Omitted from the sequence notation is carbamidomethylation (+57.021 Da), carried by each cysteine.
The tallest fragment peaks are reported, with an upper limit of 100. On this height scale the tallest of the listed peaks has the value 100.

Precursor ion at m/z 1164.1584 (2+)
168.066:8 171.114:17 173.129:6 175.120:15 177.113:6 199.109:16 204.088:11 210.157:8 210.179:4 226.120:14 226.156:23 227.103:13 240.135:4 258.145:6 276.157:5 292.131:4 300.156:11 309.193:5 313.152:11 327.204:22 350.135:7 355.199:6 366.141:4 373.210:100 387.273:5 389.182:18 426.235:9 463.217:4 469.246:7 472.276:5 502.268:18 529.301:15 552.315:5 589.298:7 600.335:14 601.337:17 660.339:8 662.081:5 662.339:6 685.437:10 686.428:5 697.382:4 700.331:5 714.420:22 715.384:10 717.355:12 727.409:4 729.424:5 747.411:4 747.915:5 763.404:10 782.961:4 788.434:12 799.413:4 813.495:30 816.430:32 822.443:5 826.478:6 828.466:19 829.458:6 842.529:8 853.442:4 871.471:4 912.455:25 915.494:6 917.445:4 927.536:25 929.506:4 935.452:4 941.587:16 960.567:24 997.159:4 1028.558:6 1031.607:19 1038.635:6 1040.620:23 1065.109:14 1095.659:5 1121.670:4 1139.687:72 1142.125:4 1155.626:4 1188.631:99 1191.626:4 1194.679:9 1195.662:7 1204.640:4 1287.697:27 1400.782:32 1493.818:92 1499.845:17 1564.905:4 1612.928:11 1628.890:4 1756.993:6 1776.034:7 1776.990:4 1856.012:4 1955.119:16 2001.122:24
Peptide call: TPKPQYLVLVPSQLYAGVPEK (99%)
Molecular formula: C110H175N25O30; Theoretical neutral mass: 2326.2937 Da; Precursor mass error: +3.7 ppm; Matched intensity: 60%; Cleavages seen: 14 of 20; Observed mass: 2326.302 Da
Peak identities: {"373.210": "y3+", "1188.631": "y11+", "1139.687": "b10+", "1400.782": "y13+", "1287.697": "y12+", "927.536": "b8+", "2001.122": "y18+", "1040.620": "b9+", "226.156": "int(PK)", "714.420": "int(PQYLVL)", "327.204": "b3+", "828.466": "b7+", "502.268": "int(PQYL)", "389.182": "int(PQY)", "601.337": "int(PQYLV)", "171.114": "a2+", "1499.845": "y14+", "199.109": "b2+", "1955.119": "b18+", "529.301": "y5+", "1065.109": "y19++", "600.335": "y6+", "226.120": "int(PQ)", "227.103": "int(PE)", "1612.928": "y15+", "313.152": "int(PSQ)", "715.384": "b6+", "763.404": "y7+", "426.235": "int(PSQL)", "660.339": "int(PSQLYA)", "589.298": "int(PSQLY)", "355.199": "y3-H2O+", "258.145": "y2-H2O+", "276.157": "y2+", "309.193": "b3-H2O+", "552.315": "b5+", "472.276": "y4+", "782.961": "b14++", "1856.012": "b17+", "1121.670": "b10-H2O+", "1564.905": "b14+", "292.131": "int(QY)"}

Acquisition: Sample: Ursus arctos arctos. Sample conditions: material: blood plasma (EDTA); extract: 50K MWCO filter permeate. Proteolysis: trypsin. The instrument in this experiment was Q Exactive HF; ions were fragmented by HCD.